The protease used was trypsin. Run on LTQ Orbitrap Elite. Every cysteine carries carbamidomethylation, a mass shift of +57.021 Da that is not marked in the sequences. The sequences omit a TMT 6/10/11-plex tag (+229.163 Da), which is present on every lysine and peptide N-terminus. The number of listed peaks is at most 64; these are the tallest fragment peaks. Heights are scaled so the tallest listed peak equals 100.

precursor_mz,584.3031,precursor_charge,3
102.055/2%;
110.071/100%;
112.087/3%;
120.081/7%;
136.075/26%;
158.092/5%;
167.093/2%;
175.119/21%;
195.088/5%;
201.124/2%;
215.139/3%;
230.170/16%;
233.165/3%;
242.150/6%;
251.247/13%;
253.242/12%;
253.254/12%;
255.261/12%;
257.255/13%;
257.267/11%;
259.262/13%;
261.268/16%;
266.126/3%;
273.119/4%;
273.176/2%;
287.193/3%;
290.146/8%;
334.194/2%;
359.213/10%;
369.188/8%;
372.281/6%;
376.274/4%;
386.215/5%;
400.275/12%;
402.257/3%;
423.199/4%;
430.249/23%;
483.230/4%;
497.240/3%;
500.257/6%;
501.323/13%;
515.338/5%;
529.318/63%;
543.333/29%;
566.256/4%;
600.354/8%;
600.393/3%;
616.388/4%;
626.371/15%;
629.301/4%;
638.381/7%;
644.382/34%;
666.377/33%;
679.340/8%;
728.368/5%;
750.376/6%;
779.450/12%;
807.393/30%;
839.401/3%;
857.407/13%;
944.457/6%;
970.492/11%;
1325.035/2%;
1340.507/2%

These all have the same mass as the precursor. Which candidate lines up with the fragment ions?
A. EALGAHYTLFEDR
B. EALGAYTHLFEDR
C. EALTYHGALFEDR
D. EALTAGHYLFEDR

It is C, EALTYHGALFEDR. Ion matches (b and y): 8 for A, 8 for B, 11 for C and 8 for D.

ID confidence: 99%
Ions assigned: 102.055 = imm(E), 110.071 = imm(H), 112.087 = imm(R-17), 120.081 = imm(F), 136.075 = imm(Y), 158.092 = y1-17, 167.093 = internal-HG-28, 175.119 = y1, 195.088 = internal-HG, 215.139 = internal-LT, 230.170 = cleaved tag, 242.150 = internal-GAL, 266.126 = internal-HGA, 273.119 = y2-17, 290.146 = y2, 359.213 = b1, 402.257 = a2, 430.249 = b2, 515.338 = a3, 543.333 = b3, 566.256 = y4, 616.388 = a4, 626.371 = b4-18, 644.382 = b4, 679.340 = y5, 750.376 = y6, 807.393 = y7, 944.457 = y8